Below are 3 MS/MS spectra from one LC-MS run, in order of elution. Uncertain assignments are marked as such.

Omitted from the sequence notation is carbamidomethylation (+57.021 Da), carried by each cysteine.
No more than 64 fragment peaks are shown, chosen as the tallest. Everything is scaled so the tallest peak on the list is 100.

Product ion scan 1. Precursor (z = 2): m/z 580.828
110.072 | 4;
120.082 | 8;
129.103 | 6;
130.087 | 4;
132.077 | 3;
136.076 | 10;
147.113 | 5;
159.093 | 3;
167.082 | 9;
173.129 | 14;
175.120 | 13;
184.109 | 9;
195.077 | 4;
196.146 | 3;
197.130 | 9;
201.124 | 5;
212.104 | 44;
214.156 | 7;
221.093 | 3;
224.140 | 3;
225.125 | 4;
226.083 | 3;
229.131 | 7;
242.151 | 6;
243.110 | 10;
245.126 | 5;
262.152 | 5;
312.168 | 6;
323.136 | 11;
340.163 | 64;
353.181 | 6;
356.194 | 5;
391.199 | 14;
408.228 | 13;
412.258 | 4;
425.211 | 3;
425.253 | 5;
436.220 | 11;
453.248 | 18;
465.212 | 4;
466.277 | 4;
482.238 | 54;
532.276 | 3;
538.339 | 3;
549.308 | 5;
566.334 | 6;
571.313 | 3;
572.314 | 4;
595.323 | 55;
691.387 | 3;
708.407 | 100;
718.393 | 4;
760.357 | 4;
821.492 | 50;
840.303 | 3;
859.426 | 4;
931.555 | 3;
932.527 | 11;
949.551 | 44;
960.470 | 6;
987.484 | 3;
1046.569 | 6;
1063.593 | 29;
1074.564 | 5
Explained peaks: 175.120: y1, 262.152: y2, 425.211: y3, 482.238: y4, 595.323: y5, 708.407: y6, 821.492: y7, 949.551: y8, 1063.593: y9, 212.104: b2, 340.163: b3, 453.248: b4, 566.334: b5, 245.126: y2-NH3, 465.212: y4-NH3, 691.387: y6-NH3, 932.527: y8-NH3, 466.277: y8-H2O(2+), 1046.569: y9-NH3, 195.077: b2-NH3, 323.136: b3-NH3, 436.220: b4-NH3, 549.308: b5-NH3, 184.109: a2, 312.168: a3, 425.253: a4, 538.339: a5, 572.314: precursor-NH3(2+), 214.156: internal QI-CO, 221.093: internal GY, 242.151: internal QI, 243.110: internal NQ, 356.194: internal NQI, 136.076: imm(Y)
Putative peptide: PNQILIGYSR, 99%
Monoisotopic mass: 1159.6350 Da
Bonds covered: 9 of 9

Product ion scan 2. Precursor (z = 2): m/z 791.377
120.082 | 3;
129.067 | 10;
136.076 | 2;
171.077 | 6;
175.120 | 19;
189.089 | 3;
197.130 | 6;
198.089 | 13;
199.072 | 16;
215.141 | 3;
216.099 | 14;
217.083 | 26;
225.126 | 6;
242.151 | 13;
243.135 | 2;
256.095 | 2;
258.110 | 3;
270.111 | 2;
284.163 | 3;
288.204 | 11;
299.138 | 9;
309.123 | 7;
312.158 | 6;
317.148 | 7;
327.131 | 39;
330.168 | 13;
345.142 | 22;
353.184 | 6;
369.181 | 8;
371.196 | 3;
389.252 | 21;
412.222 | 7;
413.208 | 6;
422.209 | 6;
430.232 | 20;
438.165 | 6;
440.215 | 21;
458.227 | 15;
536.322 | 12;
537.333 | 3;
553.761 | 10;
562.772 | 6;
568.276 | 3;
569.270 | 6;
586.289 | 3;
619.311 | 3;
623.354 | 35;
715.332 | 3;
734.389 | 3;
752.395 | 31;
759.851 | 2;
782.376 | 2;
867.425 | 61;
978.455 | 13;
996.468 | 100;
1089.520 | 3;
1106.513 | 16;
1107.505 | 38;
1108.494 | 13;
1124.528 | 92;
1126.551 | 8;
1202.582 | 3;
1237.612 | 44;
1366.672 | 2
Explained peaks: 175.120: y1, 288.204: y2, 389.252: y3, 536.322: y4, 623.354: y5, 752.395: y6, 867.425: y7, 996.468: y8, 1124.528: y9, 562.772: y9(2+), 1237.612: y10, 619.311: y10(2+), 129.067: b2, 216.099: b3, 345.142: b4, 458.227: b5, 586.289: b6, 715.332: b7, 734.389: y6-H2O, 978.455: y8-H2O, 1106.513: y9-H2O, 1107.505: y9-NH3, 553.761: y9-H2O(2+), 198.089: b3-H2O, 327.131: b4-H2O, 440.215: b5-H2O, 568.276: b6-H2O, 317.148: a4, 430.232: a5, 782.376: precursor-H2O(2+), 189.089: internal SE-CO, 197.130: internal TL-H2O, 199.072: internal SE-H2O, 215.141: internal TL, 217.083: internal SE, 225.126: internal EL-H2O, 242.151: internal LQ, 243.135: internal EL, 258.110: internal QE, 312.158: internal SEL-H2O, 330.168: internal SEL, 353.184: internal ELQ-H2O, 371.196: internal ELQ, 120.082: imm(F)
Putative peptide: GASELQEDESFTLR, 99%
Monoisotopic mass: 1580.7318 Da
Bonds covered: 12 of 13

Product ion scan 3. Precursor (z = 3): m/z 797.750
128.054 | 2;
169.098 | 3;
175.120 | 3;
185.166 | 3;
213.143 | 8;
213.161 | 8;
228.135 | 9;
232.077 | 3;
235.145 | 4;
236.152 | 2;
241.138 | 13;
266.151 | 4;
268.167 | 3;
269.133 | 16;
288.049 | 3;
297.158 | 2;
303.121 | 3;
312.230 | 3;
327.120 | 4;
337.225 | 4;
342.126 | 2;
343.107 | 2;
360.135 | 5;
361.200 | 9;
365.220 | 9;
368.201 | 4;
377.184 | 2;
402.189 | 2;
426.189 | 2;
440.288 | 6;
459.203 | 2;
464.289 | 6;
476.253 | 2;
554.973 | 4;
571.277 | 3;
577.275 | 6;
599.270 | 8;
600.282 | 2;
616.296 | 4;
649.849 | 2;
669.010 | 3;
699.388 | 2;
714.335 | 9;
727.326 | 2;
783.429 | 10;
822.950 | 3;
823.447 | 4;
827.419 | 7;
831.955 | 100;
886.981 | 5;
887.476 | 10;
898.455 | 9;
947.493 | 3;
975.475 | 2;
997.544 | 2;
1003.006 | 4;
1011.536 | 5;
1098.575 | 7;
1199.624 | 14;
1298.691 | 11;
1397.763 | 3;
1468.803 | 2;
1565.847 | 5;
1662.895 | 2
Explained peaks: 175.120: y1, 361.200: y2, 577.275: y4, 714.335: y5, 827.419: y6, 898.455: y7, 1011.536: y8, 1098.575: y9, 1199.624: y10, 1298.691: y11, 649.849: y11(2+), 1397.763: y12, 699.388: y12(2+), 1468.803: y13, 1565.847: y14, 783.429: y14(2+), 1662.895: y15, 831.955: y15(2+), 213.161: b2, 312.230: b3, 440.288: b4, 822.950: y15-H2O(2+), 823.447: y15-NH3(2+), 886.981: y16-H2O(2+), 887.476: y16-NH3(2+), 185.166: a2, 169.098: internal PA, 228.135: internal VQ, 266.151: internal PPA, 268.167: internal PAV, 365.220: internal PPAV, 464.289: internal PPAVV
Putative peptide: VLVQCQPPAVVTSLALHSEWR as its M+1 isotope, 50%; VLVQCQ[+0.9840]PPAVVTSLALHSEWR, 35%; anything else, 15%

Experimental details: This one is from Homo sapiens. Fragmented using HCD.